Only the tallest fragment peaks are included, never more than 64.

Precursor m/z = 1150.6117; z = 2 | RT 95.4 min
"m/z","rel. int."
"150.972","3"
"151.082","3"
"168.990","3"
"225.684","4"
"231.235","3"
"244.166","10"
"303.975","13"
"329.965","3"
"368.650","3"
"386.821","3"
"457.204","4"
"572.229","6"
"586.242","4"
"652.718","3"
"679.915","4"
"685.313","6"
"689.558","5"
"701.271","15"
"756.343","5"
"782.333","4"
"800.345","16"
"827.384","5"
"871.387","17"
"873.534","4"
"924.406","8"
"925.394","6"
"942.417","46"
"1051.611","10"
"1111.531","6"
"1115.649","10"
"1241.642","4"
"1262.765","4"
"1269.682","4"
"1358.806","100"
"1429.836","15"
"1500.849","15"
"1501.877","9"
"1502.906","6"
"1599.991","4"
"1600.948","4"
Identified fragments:
y2: 244.166
PSSGQ internal: 457.204
b6: 572.229
y12 2+: 679.915
b7: 701.271
b8-H2O: 782.333
b8: 800.345
b9: 871.387
b10-H2O: 924.406
b10-NH3: 925.394
b10: 942.417
y9: 1051.611
y12: 1358.806
y13: 1429.836
y14: 1500.849
Best match: DPSSGQEVAAPPLPQLQVLEPK
How sure: good
Mods: none; Formula: C102H166N26O34; Calculated monoisotopic mass: 2299.2060 Da; Precursor error: +1.2 ppm; Share of listed intensity explained: 70%; Cleavages seen: 7 of 21; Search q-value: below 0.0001; Organism: Bos taurus; Precursor neutral mass: 2299.209 Da; Stretches of unproven order: D1-Q6, P11-L13, P14-E20, P21-K22

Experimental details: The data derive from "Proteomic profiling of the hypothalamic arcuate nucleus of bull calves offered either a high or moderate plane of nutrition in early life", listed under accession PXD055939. The sample is from Bos taurus. Experimental condition: material: hypothalamic arcuate nucleus. Protease: trypsin. The measurements used Q Exactive HF as the mass spectrometer and HCD for fragmentation.